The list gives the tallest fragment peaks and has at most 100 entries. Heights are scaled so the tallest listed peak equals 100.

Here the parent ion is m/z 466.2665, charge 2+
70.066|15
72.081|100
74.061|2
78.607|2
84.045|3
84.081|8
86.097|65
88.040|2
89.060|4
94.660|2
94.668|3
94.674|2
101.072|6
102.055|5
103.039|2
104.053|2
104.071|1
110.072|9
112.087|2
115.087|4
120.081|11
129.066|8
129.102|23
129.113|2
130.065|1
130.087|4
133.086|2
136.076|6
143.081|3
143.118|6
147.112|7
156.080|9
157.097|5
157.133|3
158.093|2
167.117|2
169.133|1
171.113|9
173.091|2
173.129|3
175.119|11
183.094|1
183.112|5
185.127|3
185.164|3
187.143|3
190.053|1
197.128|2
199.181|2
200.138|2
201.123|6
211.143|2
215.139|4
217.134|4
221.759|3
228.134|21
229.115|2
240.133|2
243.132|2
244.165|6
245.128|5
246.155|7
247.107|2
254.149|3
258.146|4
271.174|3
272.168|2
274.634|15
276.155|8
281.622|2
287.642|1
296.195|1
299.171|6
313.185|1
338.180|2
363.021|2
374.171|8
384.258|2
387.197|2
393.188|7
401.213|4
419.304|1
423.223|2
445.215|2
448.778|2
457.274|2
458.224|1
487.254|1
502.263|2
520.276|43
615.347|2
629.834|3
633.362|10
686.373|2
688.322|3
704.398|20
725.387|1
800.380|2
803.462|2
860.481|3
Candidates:
* AGVALPFEK | 99%
Formula: C44H70N10O12
Share of listed intensity explained: 69%
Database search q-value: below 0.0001
From protein: NEDD4-like E3 ubiquitin-protein ligase WWP2 (WWP2, O00308)
Observed mass: 930.518 Da
Stretches of unproven order: none
Peak labels:
70.07	P immonium
72.08	V immonium
84.05	E-18 immonium
84.08	K-17 immonium
86.10	L/I immonium
101.07	a2
102.06	E immonium
120.08	F immonium
129.07	b2
129.10	y1-18
130.09	y1-17
143.12	internal-VA-28
147.11	y1
157.10	internal-GV
157.13	internal-AL-28
171.11	internal-VA
185.13	internal-AL
200.14	a3
211.14	internal-LP
217.13	internal-PF-28
228.13	b3
245.13	internal-PF
258.15	y2-18
271.17	a4
276.16	y2
299.17	b4
374.17	internal-PFE
423.22	y3
487.25	internal-LPFE
502.26	y4-18
520.28	y4
615.35	y5-18
633.36	y5
704.40	y6
803.46	y7
860.48	y8

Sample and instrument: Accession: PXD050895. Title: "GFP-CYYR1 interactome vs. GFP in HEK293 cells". The sample was sourced from Homo sapiens. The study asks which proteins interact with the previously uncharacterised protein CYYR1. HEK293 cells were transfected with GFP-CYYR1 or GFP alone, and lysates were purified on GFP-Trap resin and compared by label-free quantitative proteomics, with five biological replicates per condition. Sample conditions: strain: HEK293; material: cell lysate; extract: GFP-Trap affinity pull-down. The peptides result from digestion with trypsin. The fragmentation method was HCD, and the measurements were made on Q Exactive HF-X.